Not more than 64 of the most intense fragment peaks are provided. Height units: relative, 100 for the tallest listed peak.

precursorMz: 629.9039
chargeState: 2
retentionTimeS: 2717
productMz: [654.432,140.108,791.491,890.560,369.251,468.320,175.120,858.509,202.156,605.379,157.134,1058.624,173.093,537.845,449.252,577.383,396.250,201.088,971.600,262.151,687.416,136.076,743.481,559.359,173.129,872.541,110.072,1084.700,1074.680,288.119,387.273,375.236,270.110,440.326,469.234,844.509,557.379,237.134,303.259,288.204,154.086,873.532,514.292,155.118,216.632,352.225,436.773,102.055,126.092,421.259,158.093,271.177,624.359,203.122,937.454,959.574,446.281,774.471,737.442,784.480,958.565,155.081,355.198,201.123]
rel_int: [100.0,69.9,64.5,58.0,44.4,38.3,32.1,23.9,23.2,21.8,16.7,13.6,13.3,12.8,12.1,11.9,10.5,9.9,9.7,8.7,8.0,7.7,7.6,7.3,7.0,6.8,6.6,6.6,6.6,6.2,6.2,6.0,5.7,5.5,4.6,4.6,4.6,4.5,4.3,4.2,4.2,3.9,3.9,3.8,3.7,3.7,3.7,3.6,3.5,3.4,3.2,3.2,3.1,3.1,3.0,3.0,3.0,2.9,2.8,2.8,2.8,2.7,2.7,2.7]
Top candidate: K[+56.0262]K[+56.0262]VHPAVVIR
Conf.: high
Close rivals: -
Elemental formula: C59H103N17O13; Intensity explained: 62%; Bonds covered: 8 of 9; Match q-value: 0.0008; Protein: Large ribosomal subunit protein uL14 (RPL23, P62829); Taxon: Homo sapiens; Order not shown by the fragments: A6-V7
Peak identities: H immonium (110.072), a1 (157.134), y1-NH3 (158.093), y1 (175.120), int(VH) (237.134), y2-NH3 (271.177), y2 (288.204), b2-NH3 (352.225), b2 (369.251), y3 (387.273), y7++ (396.250), int(K[+56.0262]VH) (421.259), b7++ (436.773), a3 (440.326), b3 (468.320), y9++ (537.845), y5 (557.379), a4 (577.383), b4 (605.379), y6 (654.432), y7-NH3 (774.471), y7 (791.491), b7 (872.541), y8-NH3 (873.532), y8 (890.560), b8 (971.600), y9 (1074.680), b9 (1084.700)

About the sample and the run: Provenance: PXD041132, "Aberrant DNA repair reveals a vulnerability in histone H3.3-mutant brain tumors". Derived from Homo sapiens. Conditions of this sample: strain: U2OS; material: cells (histone gel bands from total extract). Enzyme: trypsin. Instrument: Q Exactive HF; fragmentation: HCD.